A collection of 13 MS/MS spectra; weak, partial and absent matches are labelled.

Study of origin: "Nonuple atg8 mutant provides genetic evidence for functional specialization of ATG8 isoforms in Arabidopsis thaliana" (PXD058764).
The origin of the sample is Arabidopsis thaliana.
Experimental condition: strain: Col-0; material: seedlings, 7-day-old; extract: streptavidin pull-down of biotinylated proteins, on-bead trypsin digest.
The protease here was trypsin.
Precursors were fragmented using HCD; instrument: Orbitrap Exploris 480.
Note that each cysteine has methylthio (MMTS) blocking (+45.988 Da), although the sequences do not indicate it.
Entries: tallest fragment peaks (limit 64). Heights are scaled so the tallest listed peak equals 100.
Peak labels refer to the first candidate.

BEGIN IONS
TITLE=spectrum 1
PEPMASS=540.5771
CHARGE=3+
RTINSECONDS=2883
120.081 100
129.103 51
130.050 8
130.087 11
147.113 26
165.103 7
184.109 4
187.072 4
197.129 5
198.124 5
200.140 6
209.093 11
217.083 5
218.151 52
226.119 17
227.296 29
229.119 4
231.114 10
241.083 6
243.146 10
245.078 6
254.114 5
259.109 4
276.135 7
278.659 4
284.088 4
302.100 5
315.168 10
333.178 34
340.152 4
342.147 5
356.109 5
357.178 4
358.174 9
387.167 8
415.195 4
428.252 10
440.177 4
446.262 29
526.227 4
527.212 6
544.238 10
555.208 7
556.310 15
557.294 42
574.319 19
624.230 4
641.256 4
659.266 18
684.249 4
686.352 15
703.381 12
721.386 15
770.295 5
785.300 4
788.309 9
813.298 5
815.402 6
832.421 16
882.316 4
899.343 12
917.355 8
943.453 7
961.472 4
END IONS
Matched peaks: 147.113 [y(1) +K]; 218.151 [y(2) +A]; 333.178 [y(3) +D]; 446.262 [y(4) +I]; 574.319 [y(5) +Q]; 721.386 [y(6) +F]; 832.421 [y(7) +E(-18.01)]; 961.472 [y(8) +E]; 243.146 [b(2) +NK]; 358.174 [b(3) +D]; 415.195 [b(4) +G]; 544.238 [b(5) +E]; 659.266 [b(6) +D]; 788.309 [b(7) +E]; 899.343 [b(8) +E(-18.01)]; 129.103 [y(1)-H2O]; 130.087 [y(1)-NH3]; 200.140 [y(2)-H2O]; 315.168 [y(3)-H2O]; 428.252 [y(4)-H2O]; 556.310 [y(5)-H2O]; 557.294 [y(5)-NH3]; 278.659 [y(5)-H2O++]; 703.381 [y(6)-H2O]; 815.402 [y(7)-NH3]; 943.453 [y(8)-H2O]; 226.119 [b(2)-NH3]; 526.227 [b(5)-H2O]; 527.212 [b(5)-NH3]; 641.256 [b(6)-H2O]; 770.295 [b(7)-H2O]; 882.316 [b(8)-NH3]; 187.072 [internal GE]; 217.083 [internal ED-CO]; 229.119 [internal ID]; 231.114 [internal E(-18.01)F-CO]; 241.083 [internal EE(-18.01)]; 245.078 [internal ED]; 259.109 [internal E(-18.01)F]; 276.135 [internal FQ]; 284.088 [internal DGE-H2O]; 302.100 [internal DGE]; 356.109 [internal DEE(-18.01)]; 357.178 [internal QID]; 387.167 [internal E(-18.01)FQ]; 120.081 [imm. F]
Possible peptides:
1. NKDGEDEE(-18.01)FQIDAK, 0.80
2. NKDGEDE(-18.01)EFQIDAK, 0.05
Precursor neutral mass: 1618.709 Da

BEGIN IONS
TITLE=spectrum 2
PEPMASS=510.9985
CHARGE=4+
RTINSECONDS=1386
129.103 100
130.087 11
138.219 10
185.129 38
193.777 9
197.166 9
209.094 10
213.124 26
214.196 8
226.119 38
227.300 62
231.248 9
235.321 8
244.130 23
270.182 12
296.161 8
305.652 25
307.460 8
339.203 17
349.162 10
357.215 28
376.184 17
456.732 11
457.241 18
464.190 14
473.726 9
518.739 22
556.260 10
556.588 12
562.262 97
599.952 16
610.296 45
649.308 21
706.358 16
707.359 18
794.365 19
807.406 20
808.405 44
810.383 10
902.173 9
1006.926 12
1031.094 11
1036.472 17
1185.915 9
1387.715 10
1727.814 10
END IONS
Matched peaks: 376.184 [y(3) +NDK]; 610.296 [y(5) +PH]; 305.652 [y(5)++]; 810.383 [y(7) +AE]; 1036.472 [y(9) +PE]; 518.739 [y(9)++]; 794.365 [y(15)++]; 562.262 [y(16)+++ +P]; 599.952 [y(17)+++ +L]; 244.130 [b(2) +DK]; 357.215 [b(3) +L]; 129.103 [y(1)-H2O]; 130.087 [y(1)-NH3]; 226.119 [b(2)-H2O]; 339.203 [b(3)-H2O]; 349.162 [internal PHN]; 464.190 [internal PHND]
Possible peptides:
1. DKLPGGHN(+0.98)GKPEAEPHNDK, 0.75
Precursor neutral mass: 2039.965 Da

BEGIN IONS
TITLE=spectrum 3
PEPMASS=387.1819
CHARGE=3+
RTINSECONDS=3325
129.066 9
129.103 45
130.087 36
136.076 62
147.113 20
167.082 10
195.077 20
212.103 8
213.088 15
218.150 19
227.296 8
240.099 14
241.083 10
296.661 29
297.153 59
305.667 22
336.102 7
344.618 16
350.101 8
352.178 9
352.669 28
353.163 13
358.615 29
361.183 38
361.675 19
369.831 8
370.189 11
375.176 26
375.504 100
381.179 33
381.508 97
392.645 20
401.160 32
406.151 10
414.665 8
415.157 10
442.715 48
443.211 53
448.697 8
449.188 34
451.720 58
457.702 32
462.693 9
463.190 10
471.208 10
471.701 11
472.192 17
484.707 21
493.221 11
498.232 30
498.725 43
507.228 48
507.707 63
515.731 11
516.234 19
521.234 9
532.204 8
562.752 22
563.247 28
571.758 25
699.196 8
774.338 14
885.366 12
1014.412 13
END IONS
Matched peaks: 147.113 [y(1) +K]; 218.150 [y(2) +A]; 370.189 [y(6)++]; 451.720 [y(7)++ +Y]; 129.103 [y(1)-H2O]; 130.087 [y(1)-NH3]; 361.183 [y(6)-H2O++]; 361.675 [y(6)-NH3++]; 442.715 [y(7)-H2O++]; 443.211 [y(7)-NH3++]; 240.099 [b(2)-H2O]; 241.083 [b(2)-NH3]; 699.196 [b(5)-NH3]; 381.179 [p-H2O+++]; 381.508 [p-NH3+++]; 136.076 [imm. Y]
Possible peptides:
1. QEYEQLIAK, carrying a calcium ion in place of two protons (+37.947 Da) at an undetermined site, 0.90
From protein: Keratin, type I cytoskeletal 9 (KRT9, P35527) | Precursor neutral mass: 1158.524 Da

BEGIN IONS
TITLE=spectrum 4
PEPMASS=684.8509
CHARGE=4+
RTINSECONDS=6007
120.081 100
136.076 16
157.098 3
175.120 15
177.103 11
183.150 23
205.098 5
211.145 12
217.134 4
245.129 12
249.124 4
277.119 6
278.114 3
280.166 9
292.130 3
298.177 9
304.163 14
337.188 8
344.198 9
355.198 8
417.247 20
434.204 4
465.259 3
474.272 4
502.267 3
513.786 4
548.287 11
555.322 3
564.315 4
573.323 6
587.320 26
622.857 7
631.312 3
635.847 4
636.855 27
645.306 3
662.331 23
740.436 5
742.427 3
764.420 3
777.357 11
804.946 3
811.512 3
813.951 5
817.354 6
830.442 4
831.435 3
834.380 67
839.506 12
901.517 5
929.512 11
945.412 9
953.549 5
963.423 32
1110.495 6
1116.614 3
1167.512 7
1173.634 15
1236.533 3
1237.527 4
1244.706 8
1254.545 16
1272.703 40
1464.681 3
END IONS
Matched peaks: 175.120 [y(1) +R]; 304.163 [y(2) +E]; 417.247 [y(3) +I]; 548.287 [y(4) +M]; 662.331 [y(5) +N]; 777.357 [y(6) +D]; 834.380 [y(7) +G]; 963.423 [y(8) +E]; 1110.495 [y(9) +F]; 1167.512 [y(10) +G]; 1254.545 [y(11) +S]; 1464.681 [y(13) +PI]; 157.098 [b(2) +VG]; 434.204 [b(4) +YN]; 929.512 [b(8)]; 465.259 [b(8)++]; 513.786 [b(9)++ +P]; 1173.634 [b(10) +F]; 587.320 [b(10)++]; 1272.703 [b(11) +V]; 636.855 [b(11)++]; 813.951 [b(15)++]; 645.306 [y(5)-NH3]; 817.354 [y(7)-NH3]; 945.412 [y(8)-H2O]; 1236.533 [y(11)-H2O]; 1237.527 [y(11)-NH3]; 804.946 [b(15)-H2O++]; 901.517 [a(8)]; 1244.706 [a(11)]; 177.103 [internal GF-CO]; 183.150 [internal IP-CO]; 205.098 [internal GF]; 211.145 [internal IP]; 217.134 [internal PF-CO]; 245.129 [internal PF]; 249.124 [internal FE-CO]; 277.119 [internal FE]; 278.114 [internal YN]; 280.166 [internal PIS-H2O]; 292.130 [internal SGF]; 298.177 [internal PIS]; 344.198 [internal PFV]; 355.198 [internal PISG]; 502.267 [internal PISGF]; 631.312 [internal PISGFE]; 740.436 [internal PDK(+42.05)IPF]; 120.081 [imm. F]; 136.076 [imm. Y]
Possible peptides:
1. VGYNPDK(+42.05)IPFVPISGFEGDNMIER, 0.85
Precursor neutral mass: 2735.374 Da

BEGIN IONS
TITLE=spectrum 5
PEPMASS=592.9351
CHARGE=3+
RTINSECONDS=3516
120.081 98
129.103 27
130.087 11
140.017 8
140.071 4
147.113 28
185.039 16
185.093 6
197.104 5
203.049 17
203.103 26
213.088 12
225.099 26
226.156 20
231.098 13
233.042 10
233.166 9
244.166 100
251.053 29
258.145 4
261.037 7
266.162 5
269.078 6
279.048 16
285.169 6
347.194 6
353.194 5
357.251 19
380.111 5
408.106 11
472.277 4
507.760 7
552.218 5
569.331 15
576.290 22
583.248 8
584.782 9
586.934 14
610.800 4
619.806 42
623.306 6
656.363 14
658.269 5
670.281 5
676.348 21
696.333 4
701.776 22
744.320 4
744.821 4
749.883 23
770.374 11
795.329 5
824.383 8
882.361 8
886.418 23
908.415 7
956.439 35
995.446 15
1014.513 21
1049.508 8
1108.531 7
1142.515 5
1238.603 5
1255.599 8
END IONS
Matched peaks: 147.113 [y(1) +K]; 244.166 [y(2) +P]; 357.251 [y(3) +L]; 472.277 [y(4) +D]; 569.331 [y(5) +P]; 285.169 [y(5)++]; 656.363 [y(6) +S]; 886.418 [y(8) +DD]; 1014.513 [y(9) +K]; 507.760 [y(9)++]; 576.290 [y(10)++ +H]; 1238.603 [y(11) +S]; 619.806 [y(11)++]; 676.348 [y(12)++ +L]; 749.883 [y(13)++ +F]; 824.383 [y(14)++ +C]; 279.048 [b(2) +EC]; 129.103 [y(1)-H2O]; 130.087 [y(1)-NH3]; 226.156 [y(2)-H2O]; 610.800 [y(11)-H2O++]; 261.037 [b(2)-H2O]; 408.106 [b(3)-H2O]; 552.218 [b(9)-H2O++]; 701.776 [b(12)-H2O++]; 251.053 [a(2)]; 586.934 [p-H2O+++]; 185.093 [internal SP]; 197.104 [internal SH-CO]; 213.088 [internal PD]; 225.099 [internal SH]; 266.162 [internal HK]; 353.194 [internal SHK]; 120.081 [imm. F]
Possible peptides:
1. ECFLSHKDDSPDLPK, 0.99
From protein: Albumin (ALB, P02769) | Precursor neutral mass: 1775.783 Da

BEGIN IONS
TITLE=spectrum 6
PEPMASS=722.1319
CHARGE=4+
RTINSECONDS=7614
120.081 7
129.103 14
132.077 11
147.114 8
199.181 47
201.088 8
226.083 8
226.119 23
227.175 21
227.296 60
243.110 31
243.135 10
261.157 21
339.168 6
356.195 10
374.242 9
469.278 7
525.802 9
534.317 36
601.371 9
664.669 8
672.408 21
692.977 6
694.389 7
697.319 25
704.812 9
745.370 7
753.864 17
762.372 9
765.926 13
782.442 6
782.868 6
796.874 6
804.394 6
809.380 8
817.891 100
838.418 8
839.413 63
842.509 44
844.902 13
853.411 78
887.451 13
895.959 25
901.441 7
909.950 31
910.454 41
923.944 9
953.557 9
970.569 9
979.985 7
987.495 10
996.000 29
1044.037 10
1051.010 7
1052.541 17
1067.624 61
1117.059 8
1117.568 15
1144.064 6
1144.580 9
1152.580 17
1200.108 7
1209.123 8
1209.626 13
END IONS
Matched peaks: 147.114 [y(1) +K]; 261.157 [y(2) +N]; 374.242 [y(3) +L]; 601.371 [y(5) +NL]; 672.408 [y(6) +A]; 842.509 [y(8) +GL]; 970.569 [y(9) +Q]; 1067.624 [y(10) +P]; 534.317 [y(10)++]; 910.454 [y(17)++]; 996.000 [y(19)++ +GN]; 1052.541 [y(20)++ +I]; 1117.059 [y(21)++ +E]; 1152.580 [y(22)++ +A]; 1209.123 [y(23)++ +L]; 227.175 [b(2) +LL]; 469.278 [b(4) +NQ]; 782.442 [b(7) +LAE]; 129.103 [y(1)-H2O]; 525.802 [y(10)-NH3++]; 987.495 [y(19)-NH3++]; 1044.037 [y(20)-NH3++]; 1144.064 [y(22)-NH3++]; 1200.108 [y(23)-H2O++]; 199.181 [a(2)]; 356.195 [internal LNQ]; 1117.568 [y(21)++ 13C]; 1209.626 [y(23)++ 13C]
Possible peptides:
1. LLNQLAEIGNSSDLQALPQGLANLLNK plus a calcium ion in place of two protons (+37.947 Da), site not determined, 0.90
Precursor neutral mass: 2884.498 Da

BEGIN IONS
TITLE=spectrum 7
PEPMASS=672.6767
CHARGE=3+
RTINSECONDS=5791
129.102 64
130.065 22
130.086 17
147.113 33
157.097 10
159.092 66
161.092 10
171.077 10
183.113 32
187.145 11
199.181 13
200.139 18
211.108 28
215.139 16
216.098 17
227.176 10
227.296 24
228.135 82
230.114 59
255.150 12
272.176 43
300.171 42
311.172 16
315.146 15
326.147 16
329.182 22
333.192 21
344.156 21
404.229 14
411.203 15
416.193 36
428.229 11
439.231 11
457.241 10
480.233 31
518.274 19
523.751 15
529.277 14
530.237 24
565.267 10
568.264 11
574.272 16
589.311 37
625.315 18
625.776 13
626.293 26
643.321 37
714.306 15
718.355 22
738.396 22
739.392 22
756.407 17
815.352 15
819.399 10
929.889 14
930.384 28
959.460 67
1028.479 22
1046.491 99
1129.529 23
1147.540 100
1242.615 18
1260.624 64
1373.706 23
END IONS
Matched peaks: 147.113 [y(1) +K]; 333.192 [y(2) +W]; 404.229 [y(3) +A]; 518.274 [y(4) +N]; 589.311 [y(5) +A]; 718.355 [y(6) +E]; 819.399 [y(7) +T]; 959.460 [y(9) +GT(-18.01)]; 480.233 [y(9)++]; 1046.491 [y(10) +S]; 523.751 [y(10)++]; 1147.540 [y(11) +T]; 574.272 [y(11)++]; 1260.624 [y(12) +L]; 1373.706 [y(13) +L]; 228.135 [b(2) +IN]; 329.182 [b(3) +T]; 457.241 [b(4) +Q]; 643.321 [b(5) +W]; 756.407 [b(6) +L]; 129.102 [y(1)-H2O]; 130.086 [y(1)-NH3]; 1028.479 [y(10)-H2O]; 1129.529 [y(11)-H2O]; 565.267 [y(11)-H2O++]; 1242.615 [y(12)-H2O]; 211.108 [b(2)-NH3]; 311.172 [b(3)-H2O]; 439.231 [b(4)-H2O]; 625.315 [b(5)-H2O]; 626.293 [b(5)-NH3]; 738.396 [b(6)-H2O]; 200.139 [a(2)]; 187.145 [internal LT-CO]; 199.181 [internal LL-CO]; 215.139 [internal LT]; 216.098 [internal NT]; 227.176 [internal LL]; 230.114 [internal TQ]; 272.176 [internal WL-CO]; 300.171 [internal WL]; 315.146 [internal QW]; 326.147 [internal NTQ-H2O]; 344.156 [internal NTQ]; 416.193 [internal TQW]; 428.229 [internal QWL]; 529.277 [internal TQWL]; 530.237 [internal NTQW]; 159.092 [imm. W]
Possible peptides:
1. INTQWLLTSGT(-18.01)TEANAWK, 0.85
From protein: Streptavidin (P22629) | Precursor neutral mass: 2015.008 Da

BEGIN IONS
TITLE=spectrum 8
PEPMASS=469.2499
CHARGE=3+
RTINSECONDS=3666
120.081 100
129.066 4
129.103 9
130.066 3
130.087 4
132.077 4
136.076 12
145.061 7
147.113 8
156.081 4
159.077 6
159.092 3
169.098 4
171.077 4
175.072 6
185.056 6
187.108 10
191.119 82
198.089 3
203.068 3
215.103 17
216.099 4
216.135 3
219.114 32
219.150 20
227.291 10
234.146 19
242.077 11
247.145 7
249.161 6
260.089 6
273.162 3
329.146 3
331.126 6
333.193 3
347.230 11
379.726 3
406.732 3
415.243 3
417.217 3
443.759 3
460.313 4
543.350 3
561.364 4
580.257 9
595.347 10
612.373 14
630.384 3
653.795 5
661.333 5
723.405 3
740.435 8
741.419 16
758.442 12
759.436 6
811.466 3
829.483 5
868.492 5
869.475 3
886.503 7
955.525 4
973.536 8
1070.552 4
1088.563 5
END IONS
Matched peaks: 147.113 [y(1) +K]; 234.146 [y(2) +S]; 347.230 [y(3) +I]; 460.313 [y(4) +I]; 561.364 [y(5) +T]; 630.384 [y(6) +S(-18.01)]; 758.442 [y(7) +Q]; 379.726 [y(7)++]; 829.483 [y(8) +A]; 415.243 [y(8)++]; 886.503 [y(9) +G]; 443.759 [y(9)++]; 973.536 [y(10) +S]; 1088.563 [y(11) +D]; 219.114 [b(2) +AF]; 129.103 [y(1)-H2O]; 130.087 [y(1)-NH3]; 216.135 [y(2)-H2O]; 543.350 [y(5)-H2O]; 612.373 [y(6)-H2O]; 740.435 [y(7)-H2O]; 741.419 [y(7)-NH3]; 811.466 [y(8)-H2O]; 406.732 [y(8)-NH3++]; 868.492 [y(9)-H2O]; 869.475 [y(9)-NH3]; 955.525 [y(10)-H2O]; 1070.552 [y(11)-H2O]; 191.119 [a(2)]; 129.066 [internal GA]; 145.061 [internal SG]; 171.077 [internal S(-18.01)T]; 175.072 [internal DS-CO]; 185.056 [internal DS-H2O]; 187.108 [internal VD-CO]; 198.089 [internal QS(-18.01)]; 203.068 [internal DS]; 215.103 [internal VD]; 216.099 [internal SGA]; 219.150 [internal FV-CO]; 242.077 [internal DSG-H2O]; 247.145 [internal FV]; 260.089 [internal DSG]; 331.126 [internal DSGA]; 120.081 [imm. F]
Possible peptides:
1. AFVDSGAQS(-18.01)TIISK, 0.75
2. AFVDSGAQST(-18.01)IISK, 0.15
Precursor neutral mass: 1404.728 Da

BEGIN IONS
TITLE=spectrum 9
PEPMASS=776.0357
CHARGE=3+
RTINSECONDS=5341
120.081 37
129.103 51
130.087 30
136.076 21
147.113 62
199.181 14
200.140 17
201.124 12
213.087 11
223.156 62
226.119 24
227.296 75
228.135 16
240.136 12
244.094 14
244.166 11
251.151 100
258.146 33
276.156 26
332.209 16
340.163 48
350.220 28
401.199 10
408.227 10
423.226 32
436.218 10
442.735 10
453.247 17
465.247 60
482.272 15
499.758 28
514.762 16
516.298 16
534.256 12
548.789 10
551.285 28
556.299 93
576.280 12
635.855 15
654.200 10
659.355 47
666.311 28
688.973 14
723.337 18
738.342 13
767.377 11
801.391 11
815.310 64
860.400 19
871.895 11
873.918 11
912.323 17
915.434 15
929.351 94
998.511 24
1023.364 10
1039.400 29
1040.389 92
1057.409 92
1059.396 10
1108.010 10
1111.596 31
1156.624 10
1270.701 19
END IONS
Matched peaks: 147.113 [y(1) +K]; 276.156 [y(2) +E]; 423.226 [y(3) +F]; 551.285 [y(4) +Q]; 666.311 [y(5) +D]; 815.310 [y(6) +C]; 929.351 [y(7) +N]; 1057.409 [y(8) +Q]; 251.151 [b(2) +HL]; 350.220 [b(3) +V]; 465.247 [b(4) +D]; 576.280 [b(5) +E(-18.01)]; 801.391 [b(7) +PQ]; 401.199 [b(7)++]; 915.434 [b(8) +N]; 514.762 [b(9)++ +L]; 129.103 [y(1)-H2O]; 130.087 [y(1)-NH3]; 258.146 [y(2)-H2O]; 534.256 [y(4)-NH3]; 912.323 [y(7)-NH3]; 1039.400 [y(8)-H2O]; 1040.389 [y(8)-NH3]; 332.209 [b(3)-H2O]; 223.156 [a(2)]; 200.140 [internal NL-CO]; 226.119 [internal PQ]; 228.135 [internal NL]; 244.094 [internal DQ]; 340.163 [internal PQN]; 453.247 [internal PQNL]; 120.081 [imm. F]
Possible peptides:
1. HLVDE(-18.01)PQNLIKQNCDQFEK, 0.85
From protein: Albumin (ALB, P02769) | Precursor neutral mass: 2325.085 Da

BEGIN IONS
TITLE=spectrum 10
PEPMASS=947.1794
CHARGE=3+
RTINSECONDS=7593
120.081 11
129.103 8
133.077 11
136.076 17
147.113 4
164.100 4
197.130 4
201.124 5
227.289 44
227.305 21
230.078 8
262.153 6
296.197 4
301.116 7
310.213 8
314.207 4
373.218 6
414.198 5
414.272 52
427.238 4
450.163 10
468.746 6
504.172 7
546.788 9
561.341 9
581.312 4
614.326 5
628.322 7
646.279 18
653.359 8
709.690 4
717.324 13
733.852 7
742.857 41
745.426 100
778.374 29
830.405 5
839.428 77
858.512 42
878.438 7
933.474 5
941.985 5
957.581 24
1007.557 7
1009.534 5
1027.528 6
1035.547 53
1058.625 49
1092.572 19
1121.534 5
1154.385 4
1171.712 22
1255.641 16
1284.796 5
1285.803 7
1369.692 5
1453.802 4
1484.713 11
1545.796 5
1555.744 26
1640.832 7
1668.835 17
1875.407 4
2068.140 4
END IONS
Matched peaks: 147.113 [y(1) +K]; 414.272 [y(4) +PGI]; 561.341 [y(5) +F]; 745.426 [y(7) +PS]; 373.218 [y(7)++]; 858.512 [y(8) +L]; 957.581 [y(9) +V]; 1058.625 [y(10) +T]; 1171.712 [y(11) +I]; 1284.796 [y(12) +L]; 653.359 [b(5)]; 839.428 [b(7) +GE]; 468.746 [b(8)++ +P]; 1035.547 [b(9) +V]; 1092.572 [b(10) +G]; 546.788 [b(10)++]; 1255.641 [b(11) +Y]; 628.322 [b(11)++]; 1369.692 [b(12) +N]; 1484.713 [b(13) +D]; 742.857 [b(13)++]; 1555.744 [b(14) +A]; 778.374 [b(14)++]; 1668.835 [b(15) +L]; 941.985 [b(17)++ +IT]; 129.103 [y(1)-H2O]; 733.852 [b(13)-H2O++]; 933.474 [b(17)-NH3++]; 1007.557 [a(9)]; 1640.832 [a(15)]; 197.130 [internal PV]; 201.124 [internal TV]; 230.078 [internal ND]; 296.197 [internal ITV-H2O]; 301.116 [internal NDA]; 310.213 [internal VLP]; 314.207 [internal ITV]; 414.198 [internal NDAL]; 450.163 [internal GYND]; 120.081 [imm. F]; 136.076 [imm. Y]; 1285.803 [y(12) 13C]
Possible peptides:
1. (+26.02)-ILREDGEPVGYNDALITVLPSFPGIK, 0.40
Precursor neutral mass: 2838.516 Da

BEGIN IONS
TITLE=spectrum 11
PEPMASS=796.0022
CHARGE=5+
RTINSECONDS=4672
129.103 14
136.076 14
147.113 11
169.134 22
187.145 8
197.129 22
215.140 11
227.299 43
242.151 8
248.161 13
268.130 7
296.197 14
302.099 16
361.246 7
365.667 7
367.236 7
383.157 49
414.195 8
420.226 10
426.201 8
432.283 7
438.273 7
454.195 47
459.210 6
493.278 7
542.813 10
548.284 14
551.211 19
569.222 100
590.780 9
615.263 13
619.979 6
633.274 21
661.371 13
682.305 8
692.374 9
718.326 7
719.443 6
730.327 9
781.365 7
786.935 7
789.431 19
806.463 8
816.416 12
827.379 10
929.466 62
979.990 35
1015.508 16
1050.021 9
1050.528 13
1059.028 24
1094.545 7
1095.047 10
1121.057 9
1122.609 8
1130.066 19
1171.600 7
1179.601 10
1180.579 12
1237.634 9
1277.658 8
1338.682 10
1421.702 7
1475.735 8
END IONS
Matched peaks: 147.113 [y(1) +K]; 248.161 [y(2) +T]; 361.246 [y(3) +I]; 432.283 [y(4) +A]; 806.463 [y(8)]; 1122.609 [y(12)]; 1237.634 [y(13) +N(+0.98)]; 1338.682 [y(14) +T]; 1475.735 [y(15) +H]; 816.416 [y(17)++ +GV]; 929.466 [y(19)++ +PE]; 619.979 [y(19)+++]; 979.990 [y(20)++ +T]; 1015.508 [y(21)++ +A]; 1059.028 [y(22)++ +S]; 1094.545 [y(23)++ +A]; 1130.066 [y(24)++ +A]; 1179.601 [y(25)++ +V]; 1277.658 [y(27)++ +PV]; 215.140 [b(2) +LT]; 459.210 [b(4) +DE]; 633.274 [b(6) +SS]; 730.327 [b(7) +P]; 827.379 [b(8) +P]; 1421.702 [b(13)]; 129.103 [y(1)-H2O]; 789.431 [y(8)-NH3]; 1050.021 [y(22)-H2O++]; 1121.057 [y(24)-H2O++]; 197.129 [b(2)-H2O]; 615.263 [b(6)-H2O]; 187.145 [a(2)]; 242.151 [internal QI]; 296.197 [internal PVV]; 367.236 [internal PVVA]; 420.226 [internal PPPQ]; 438.273 [internal IQPV]; 548.284 [internal PPPQQ]; 661.371 [internal PPPQQI]; 692.374 [internal PPQQIQ]; 1050.528 [y(22)-H2O++ 13C]; 1095.047 [y(23)++ 13C]
Possible peptides:
1. LTDESSPPPQQIQPVVAASATPEGVHTN(+0.98)GSATSSSLAITK as its M+1 isotope, 0.90
Precursor neutral mass: 3974.975 Da (M+1 peak)

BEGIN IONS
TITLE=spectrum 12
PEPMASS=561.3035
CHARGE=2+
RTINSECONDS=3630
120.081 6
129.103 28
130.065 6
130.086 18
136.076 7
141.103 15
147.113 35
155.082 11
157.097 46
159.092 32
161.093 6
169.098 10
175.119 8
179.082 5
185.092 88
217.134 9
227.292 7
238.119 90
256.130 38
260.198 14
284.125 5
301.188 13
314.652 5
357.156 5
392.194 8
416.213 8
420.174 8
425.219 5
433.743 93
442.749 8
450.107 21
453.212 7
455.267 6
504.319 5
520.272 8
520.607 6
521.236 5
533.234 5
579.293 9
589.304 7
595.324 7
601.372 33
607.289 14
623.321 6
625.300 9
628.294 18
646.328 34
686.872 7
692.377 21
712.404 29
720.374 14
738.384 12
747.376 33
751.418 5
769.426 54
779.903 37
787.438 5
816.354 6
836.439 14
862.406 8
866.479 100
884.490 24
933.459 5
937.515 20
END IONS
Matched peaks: no assignments
Possible peptides: not identified
Precursor neutral mass: 1120.592 Da

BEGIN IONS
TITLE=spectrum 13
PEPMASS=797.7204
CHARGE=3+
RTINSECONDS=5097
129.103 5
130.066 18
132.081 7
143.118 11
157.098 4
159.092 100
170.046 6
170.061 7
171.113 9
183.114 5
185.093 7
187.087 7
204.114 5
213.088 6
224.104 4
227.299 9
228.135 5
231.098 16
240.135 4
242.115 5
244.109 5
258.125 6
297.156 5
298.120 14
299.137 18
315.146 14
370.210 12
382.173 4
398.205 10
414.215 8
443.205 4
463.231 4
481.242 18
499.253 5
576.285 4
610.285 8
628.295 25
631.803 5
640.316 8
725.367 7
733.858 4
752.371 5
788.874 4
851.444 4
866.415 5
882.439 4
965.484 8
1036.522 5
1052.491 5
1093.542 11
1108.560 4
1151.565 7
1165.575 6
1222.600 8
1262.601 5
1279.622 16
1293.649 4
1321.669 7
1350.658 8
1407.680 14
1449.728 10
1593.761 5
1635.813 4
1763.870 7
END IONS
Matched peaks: 610.285 [y(6)]; 171.113 [b(2) +AV]; 228.135 [b(3) +G]; 1108.560 [b(13)]; 129.103 [y(1)-H2O]; 733.858 [y(15)-NH3++]; 1151.565 [y(25)-H2O++]; 1763.870 [b(20)-H2O]; 143.118 [a(2)]
Possible peptides:
1. AVGGGGSGFFASLASSISN(+0.98)LGSAM(+15.99)TK, 0.40
Precursor neutral mass: 2390.139 Da